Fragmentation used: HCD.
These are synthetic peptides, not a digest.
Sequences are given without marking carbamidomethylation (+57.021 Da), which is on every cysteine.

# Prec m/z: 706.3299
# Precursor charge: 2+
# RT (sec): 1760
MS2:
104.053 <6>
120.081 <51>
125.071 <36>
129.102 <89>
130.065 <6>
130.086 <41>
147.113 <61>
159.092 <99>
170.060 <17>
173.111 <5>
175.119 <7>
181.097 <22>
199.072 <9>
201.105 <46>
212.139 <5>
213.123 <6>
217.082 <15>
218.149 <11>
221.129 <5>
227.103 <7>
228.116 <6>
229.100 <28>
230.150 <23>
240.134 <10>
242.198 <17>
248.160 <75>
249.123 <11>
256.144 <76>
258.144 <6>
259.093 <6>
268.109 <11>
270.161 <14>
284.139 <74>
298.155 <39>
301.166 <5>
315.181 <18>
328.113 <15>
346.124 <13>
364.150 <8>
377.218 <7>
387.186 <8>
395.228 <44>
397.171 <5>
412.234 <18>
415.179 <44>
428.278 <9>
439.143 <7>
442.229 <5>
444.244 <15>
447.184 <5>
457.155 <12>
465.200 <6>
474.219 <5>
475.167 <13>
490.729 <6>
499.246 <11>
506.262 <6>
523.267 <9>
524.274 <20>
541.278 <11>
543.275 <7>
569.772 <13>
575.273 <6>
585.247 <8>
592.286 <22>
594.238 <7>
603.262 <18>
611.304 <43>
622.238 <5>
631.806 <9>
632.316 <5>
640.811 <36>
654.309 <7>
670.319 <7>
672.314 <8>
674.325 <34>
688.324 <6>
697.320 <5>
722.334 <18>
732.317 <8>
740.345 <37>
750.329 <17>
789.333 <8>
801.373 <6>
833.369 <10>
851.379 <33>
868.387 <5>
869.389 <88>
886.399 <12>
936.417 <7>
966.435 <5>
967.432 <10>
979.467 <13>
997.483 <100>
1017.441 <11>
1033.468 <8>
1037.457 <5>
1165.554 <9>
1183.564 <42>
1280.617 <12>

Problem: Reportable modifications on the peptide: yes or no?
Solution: No reportable modification.

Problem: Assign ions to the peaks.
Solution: y1 +K = 147.113 | y2 +T = 248.160 | y3 +F = 395.228 | y4 +E = 524.274 | y5 +S = 611.304 | y6 +E = 740.345 | y7 +E = 869.389 | y8 +K = 997.483 | y8²⁺ = 499.246 | y9 +W = 1183.564 | y9²⁺ = 592.286 | y10 +P = 1280.617 | y10²⁺ = 640.811 | b2 +MP = 229.100 | b3 +W = 415.179 | b4 +K = 543.275 | b5 +E = 672.314 | b8 +ESE = 1017.441 | y1-H2O = 129.102 | y1-NH3 = 130.086 | y2-H2O = 230.150 | y3-H2O = 377.218 | y4-H2O = 506.262 | y6-H2O = 722.334 | y7-H2O = 851.379 | y8-H2O = 979.467 | y8-NH3²⁺ = 490.729 | y9-H2O = 1165.554 | y10-H2O²⁺ = 631.806 | b3-H2O = 397.171 | b5-H2O = 654.309 | a2 = 201.105 | a3 = 387.186 | precursor-H2O²⁺ = 697.320 | int. ES-H2O = 199.072 | int. ES = 217.082 | int. FT-CO = 221.129 | int. KE-H2O = 240.134 | int. FT = 249.123 | int. PW-CO = 256.144 | int. KE = 258.144 | int. EE = 259.093 | int. PW = 284.139 | int. WK = 315.181 | int. EES-H2O = 328.113 | int. EES = 346.124 | int. SEF = 364.150 | int. PWK = 412.234 | int. SEFT = 465.200 | int. KEES = 474.219 | int. EESE = 475.167 | int. PWKE = 541.278 | int. PWKEE = 670.319 | immonium M = 104.053 | immonium F = 120.081 | immonium W = 159.092

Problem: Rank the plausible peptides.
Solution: MPWKEESEFTK
Certainty: 0.99